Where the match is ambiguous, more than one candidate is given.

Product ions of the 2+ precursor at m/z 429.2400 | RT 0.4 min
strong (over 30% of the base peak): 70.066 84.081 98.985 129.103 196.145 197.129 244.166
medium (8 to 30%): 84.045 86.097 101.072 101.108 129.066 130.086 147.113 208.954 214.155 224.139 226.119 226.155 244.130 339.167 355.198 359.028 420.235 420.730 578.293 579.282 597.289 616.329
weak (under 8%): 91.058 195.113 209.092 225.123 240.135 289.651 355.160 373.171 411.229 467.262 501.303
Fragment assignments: 244.17 y2+ | 129.10 y1-H2O+ | 84.08 imm K-NH3 | 70.07 imm P | 147.11 y1+ | 226.16 y2-H2O+ | 420.73 precursor-NH3++ | 420.24 precursor-H2O++ | 214.16 a2+ | 597.29 b5-NH3+ | 355.20 y3-H2O+ | 616.33 y5+ | 84.05 imm E-H2O | 244.13 int. DK | 86.10 imm L/I | 101.07 a1+ | 130.09 y1-NH3+ | 224.14 b2-H2O+ | 339.17 b3-H2O+ | 101.11 imm K | 373.17 int. DKE | 467.26 b4-H2O+ | 355.16 int. DKE-H2O | 501.30 y4+ | 225.12 b2-NH3+
Best match: QIDKEPK (99%)
Chemical formula: C37H64N10O13; Calculated mass: 856.4654 Da; Precursor error: +0.0 ppm; Cleavages seen: 4 of 6; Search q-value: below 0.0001; Protein match: PHD finger protein 3 (PHF3, Q92576); Protein's organism: Homo sapiens; Measured neutral mass: 856.465 Da

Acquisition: The material is from Homo sapiens. Sample conditions: strain: HEK293T; material: cells (anti-FLAG immunoprecipitate); time: 48 h after transfection; extract: glycine eluate, trypsin digest. Digested with trypsin. Mass spectrometer: Q Exactive. Fragmentation method: HCD.